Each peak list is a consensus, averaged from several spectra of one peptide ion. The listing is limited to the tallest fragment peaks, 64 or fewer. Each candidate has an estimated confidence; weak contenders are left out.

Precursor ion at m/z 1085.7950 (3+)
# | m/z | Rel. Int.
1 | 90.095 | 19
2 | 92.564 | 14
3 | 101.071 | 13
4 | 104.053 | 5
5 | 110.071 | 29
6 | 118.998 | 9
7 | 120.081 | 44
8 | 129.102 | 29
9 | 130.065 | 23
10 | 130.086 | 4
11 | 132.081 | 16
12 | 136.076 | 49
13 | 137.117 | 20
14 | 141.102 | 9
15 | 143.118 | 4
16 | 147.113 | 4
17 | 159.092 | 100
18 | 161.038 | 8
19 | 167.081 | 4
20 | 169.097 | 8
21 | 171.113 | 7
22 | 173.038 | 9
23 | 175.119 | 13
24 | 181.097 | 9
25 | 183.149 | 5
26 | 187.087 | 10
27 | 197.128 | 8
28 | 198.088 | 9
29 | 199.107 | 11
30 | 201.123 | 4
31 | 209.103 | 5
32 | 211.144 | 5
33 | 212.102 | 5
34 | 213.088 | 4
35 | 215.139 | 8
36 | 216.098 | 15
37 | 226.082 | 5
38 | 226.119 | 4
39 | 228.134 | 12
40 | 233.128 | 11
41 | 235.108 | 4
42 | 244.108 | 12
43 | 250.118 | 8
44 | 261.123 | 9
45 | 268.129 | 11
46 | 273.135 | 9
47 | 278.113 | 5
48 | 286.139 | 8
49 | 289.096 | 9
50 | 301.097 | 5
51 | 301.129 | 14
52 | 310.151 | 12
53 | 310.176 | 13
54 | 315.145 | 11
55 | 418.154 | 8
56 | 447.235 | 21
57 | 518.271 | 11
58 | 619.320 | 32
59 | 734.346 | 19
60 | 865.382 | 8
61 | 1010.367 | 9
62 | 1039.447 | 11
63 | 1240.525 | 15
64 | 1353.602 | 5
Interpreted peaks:
- y1, 147.113
- y2, 310.176
- y3, 447.235
- y4, 518.271
- y5, 619.320
- y6, 734.346
- y7, 865.382
- y9, 1039.447
- y11, 1240.525
- y12, 1353.602
- b3, 315.145
- b4, 418.154
- b9, 1010.367
- y1-H2O, 129.102
- y1-NH3, 130.086
- a2, 101.071
- int PT-CO, 171.113
- int PT-H2O, 181.097
- int PT, 199.107
- int LS, 201.123
- int AH, 209.103
- int SF, 235.108
- int GW, 244.108
- int YN-CO, 250.118
- int PTS-H2O, 268.129
- int HY-CO, 273.135
- int YN, 278.113
- int PTS, 286.139
- int HY, 301.129
- int TAH, 310.151
- Imm-M, 104.053
- Imm-H, 110.071
- Imm-F, 120.081
- Imm-Y, 136.076
- Imm-W, 159.092
Top hit: AGWCADYNEPTSFLN[+0.9840]TMLSNSSMN[+0.9840]TAHYK
Probability correct: 75%
Alternative assignments: AGWCADYN[+0.9840]EPTSFLNTMLSNSSMN[+0.9840]TAHYK - 10%
The peaks do not settle the modification site.
From protein: Periplasmic oligopeptide-binding protein OppA (oppA, P23843)

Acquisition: Derived from Escherichia coli. Precursor fragmentation: HCD.